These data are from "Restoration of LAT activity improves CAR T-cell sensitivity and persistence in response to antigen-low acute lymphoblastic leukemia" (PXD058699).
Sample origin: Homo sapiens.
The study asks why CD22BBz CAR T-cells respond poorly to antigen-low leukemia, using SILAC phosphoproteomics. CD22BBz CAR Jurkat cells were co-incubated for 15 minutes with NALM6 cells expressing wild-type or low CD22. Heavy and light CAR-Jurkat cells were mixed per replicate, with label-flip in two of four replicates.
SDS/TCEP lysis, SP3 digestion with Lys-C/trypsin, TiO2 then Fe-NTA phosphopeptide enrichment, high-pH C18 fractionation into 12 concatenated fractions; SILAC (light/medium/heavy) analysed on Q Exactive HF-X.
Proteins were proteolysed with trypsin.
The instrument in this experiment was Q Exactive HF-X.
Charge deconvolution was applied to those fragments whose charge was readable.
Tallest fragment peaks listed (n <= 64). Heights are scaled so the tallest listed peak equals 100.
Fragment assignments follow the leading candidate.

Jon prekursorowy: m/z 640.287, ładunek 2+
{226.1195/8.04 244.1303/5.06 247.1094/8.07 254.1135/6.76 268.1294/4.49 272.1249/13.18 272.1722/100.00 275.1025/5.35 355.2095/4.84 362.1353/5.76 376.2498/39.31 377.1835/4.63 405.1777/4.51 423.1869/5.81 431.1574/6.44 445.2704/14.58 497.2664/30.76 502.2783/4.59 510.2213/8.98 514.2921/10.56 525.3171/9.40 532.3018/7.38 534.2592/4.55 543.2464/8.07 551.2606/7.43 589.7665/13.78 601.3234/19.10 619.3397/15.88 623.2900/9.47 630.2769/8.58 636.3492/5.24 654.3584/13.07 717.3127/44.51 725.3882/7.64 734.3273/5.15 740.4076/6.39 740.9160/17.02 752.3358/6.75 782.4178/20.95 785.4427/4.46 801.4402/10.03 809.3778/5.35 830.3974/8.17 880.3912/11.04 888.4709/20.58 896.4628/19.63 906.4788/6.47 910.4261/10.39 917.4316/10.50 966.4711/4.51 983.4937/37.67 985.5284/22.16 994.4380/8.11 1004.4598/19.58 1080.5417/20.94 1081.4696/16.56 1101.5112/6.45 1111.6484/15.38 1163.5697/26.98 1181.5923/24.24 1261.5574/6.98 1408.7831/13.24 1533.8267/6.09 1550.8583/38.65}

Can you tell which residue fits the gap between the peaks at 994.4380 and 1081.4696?
The spacing of 87.0316 matches serine (S), whose residue mass is 87.0320.

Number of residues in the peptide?
Residue count: 12.

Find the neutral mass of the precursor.
By the relation M = (m/z − 1.00728) × 2, M is 1278.559 Da.

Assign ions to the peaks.
272.1722: y2 +PR
623.2900: y5 +GLT[Phospho]
752.3358: y6 +E
880.3912: y8 +GA
994.4380: y9 +N
1081.4696: y10 +S
589.7665: y11^2+ +P
355.2095: y3-98
525.3171: y5-98
654.3584: y6-98
734.3273: y6-18
782.4178: y8-98
896.4628: y9-98
983.4937: y10-98
1080.5417: y11-98
268.1294: b3-18
809.3778: b9-18
910.4261: b10-98

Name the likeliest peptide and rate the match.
{"TPSNGAEGLT[Phospho]PR": "99%"}

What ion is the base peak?
m/z 272.1722, ion y2, the last 2 residues (PR), charge 1+.

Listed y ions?
y2, y5, y6, y8, y9, y10 and y11.

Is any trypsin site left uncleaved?
No missed sites.